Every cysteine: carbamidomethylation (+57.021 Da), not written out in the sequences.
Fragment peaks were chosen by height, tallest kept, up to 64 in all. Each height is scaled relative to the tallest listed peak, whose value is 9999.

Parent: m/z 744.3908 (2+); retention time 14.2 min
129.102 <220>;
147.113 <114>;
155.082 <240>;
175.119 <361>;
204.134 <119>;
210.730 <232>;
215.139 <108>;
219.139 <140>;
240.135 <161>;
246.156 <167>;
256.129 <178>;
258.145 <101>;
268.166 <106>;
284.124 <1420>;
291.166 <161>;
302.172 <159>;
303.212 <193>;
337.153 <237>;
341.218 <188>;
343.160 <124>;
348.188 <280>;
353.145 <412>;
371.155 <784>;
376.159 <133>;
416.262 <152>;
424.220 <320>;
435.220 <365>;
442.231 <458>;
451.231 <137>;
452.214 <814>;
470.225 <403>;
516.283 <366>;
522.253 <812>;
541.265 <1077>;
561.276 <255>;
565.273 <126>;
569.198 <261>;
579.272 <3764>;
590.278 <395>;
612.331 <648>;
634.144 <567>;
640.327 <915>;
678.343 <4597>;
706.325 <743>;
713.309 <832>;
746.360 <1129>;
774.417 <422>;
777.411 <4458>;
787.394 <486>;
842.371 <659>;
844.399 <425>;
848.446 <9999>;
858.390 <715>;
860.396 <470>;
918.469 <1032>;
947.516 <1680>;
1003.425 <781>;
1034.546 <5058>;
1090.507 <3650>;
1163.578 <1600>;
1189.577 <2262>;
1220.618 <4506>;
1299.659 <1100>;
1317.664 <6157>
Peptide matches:
#1 VAPGESVAVVGSSGSGK [0.99]
Modified residues: none
Elemental formula: C62H106N18O24
Calculated mass: 1486.7627 Da
Precursor mass error: +2.9 ppm
Intensity explained: 72%
Bond coverage: 15 of 16
Protein: Uncharacterized protein (CHLRE_13g604150v5, A0A2K3D1B2)
Location: 574-590
Measured neutral mass: 1486.767 Da
Order taken from the database: V1-A2
Peaks accounted for:
mz,ion
848.45,y10
1317.66,y15
1034.55,y12
678.34,y8
1220.62,y14
777.41,y9
579.27,y7
947.52,y11
1163.58,y13
284.12,int PGE
1299.66,y15-18
541.27,b6
640.33,b7
522.25,y6
371.16,int PGES
612.33,a7
470.23,int PGESV
435.22,y5
348.19,y4
155.08,int PG
129.10,y1-18
240.14,int SVA-18
291.17,y3
204.13,y2
147.11,y1
268.17,b3
258.15,int SVA

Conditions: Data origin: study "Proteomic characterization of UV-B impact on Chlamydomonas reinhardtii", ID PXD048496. The origin of the sample is Chlamydomonas reinhardtii. Experimental condition: material: cells, membrane-enriched pellet; treatment: UV-B; time: 16 h; medium: High Salt Medium. The protease used was trypsin. Acquisition was done on Q Exactive HF.